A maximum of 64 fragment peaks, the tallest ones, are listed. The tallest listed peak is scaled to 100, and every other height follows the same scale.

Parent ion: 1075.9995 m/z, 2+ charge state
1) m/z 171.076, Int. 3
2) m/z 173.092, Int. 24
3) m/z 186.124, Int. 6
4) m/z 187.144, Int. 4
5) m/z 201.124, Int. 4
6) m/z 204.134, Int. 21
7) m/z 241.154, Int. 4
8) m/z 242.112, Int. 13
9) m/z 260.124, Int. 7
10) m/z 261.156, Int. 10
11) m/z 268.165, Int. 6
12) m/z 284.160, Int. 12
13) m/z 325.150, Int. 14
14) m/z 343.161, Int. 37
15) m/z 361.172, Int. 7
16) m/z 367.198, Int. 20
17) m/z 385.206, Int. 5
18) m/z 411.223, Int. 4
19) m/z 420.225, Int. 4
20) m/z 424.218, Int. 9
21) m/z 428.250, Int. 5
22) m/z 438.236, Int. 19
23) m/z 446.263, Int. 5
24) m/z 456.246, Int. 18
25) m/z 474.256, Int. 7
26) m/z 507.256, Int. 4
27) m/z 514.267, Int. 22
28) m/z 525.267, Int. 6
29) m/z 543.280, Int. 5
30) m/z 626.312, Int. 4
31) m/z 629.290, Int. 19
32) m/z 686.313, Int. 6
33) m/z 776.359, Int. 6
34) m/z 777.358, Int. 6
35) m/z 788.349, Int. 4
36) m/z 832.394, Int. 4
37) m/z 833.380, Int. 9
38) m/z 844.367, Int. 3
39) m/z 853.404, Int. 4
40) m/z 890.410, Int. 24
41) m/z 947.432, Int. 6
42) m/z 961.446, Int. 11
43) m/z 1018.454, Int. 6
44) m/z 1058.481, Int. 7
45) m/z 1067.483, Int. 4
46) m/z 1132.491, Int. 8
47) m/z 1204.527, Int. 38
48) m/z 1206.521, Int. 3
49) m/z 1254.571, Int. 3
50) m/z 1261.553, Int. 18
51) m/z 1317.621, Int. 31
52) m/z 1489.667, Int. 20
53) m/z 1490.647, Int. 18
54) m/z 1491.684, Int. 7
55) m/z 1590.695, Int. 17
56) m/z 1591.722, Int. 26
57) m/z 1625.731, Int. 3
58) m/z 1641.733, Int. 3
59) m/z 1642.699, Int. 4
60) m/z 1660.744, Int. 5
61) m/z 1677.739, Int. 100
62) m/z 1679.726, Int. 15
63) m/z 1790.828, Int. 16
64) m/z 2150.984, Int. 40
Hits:
- TASTLSTDIENANFD[+57.0215]FYGK (confidence 0.40)
- TASTLSTD[+57.0215]IENANFDFYGK (confidence 0.20)
- TASTLSTDIE[+57.0215]NANFDFYGK (confidence 0.05)
- none of these (confidence 0.35)
Same sequence; the site is what is uncertain.
Observed mass: 2149.984 Da
Assigned peaks, assuming the first: 204.134 [y2]; 367.198 [y3]; 514.267 [y4]; 686.313 [y5]; 833.380 [y6]; 947.432 [y7]; 1018.454 [y8]; 1132.491 [y9]; 1261.553 [y10]; 1489.667 [y12]; 1590.695 [y13]; 1677.739 [y14]; 1790.828 [y15]; 173.092 [b2]; 260.124 [b3]; 361.172 [b4]; 474.256 [b5]; 777.358 [b8]; 186.124 [y2-18]; 242.112 [b3-18]; 343.161 [b4-18]; 456.246 [b5-18]; 543.280 [b6-18]; 446.263 [a5]; 1067.483 [prec-17^2]; 2150.984 [prec]; 201.124 [int LS]

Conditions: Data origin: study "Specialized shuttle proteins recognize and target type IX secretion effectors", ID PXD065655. Source organism: Flavobacterium johnsoniae. Sample details: strain: CJ1827 (streptomycin-resistant derivative of ATCC 17061); material: cell lysate; medium: Casitone Yeast Extract (CYE); extract: anti-GFP co-immunoprecipitation after DSSO cross-linking. Digestion: trypsin. Spectra were acquired on Q Exactive Plus. Peaks come from MaxQuant's processed lists, in which most multiply charged fragments are given as 1+.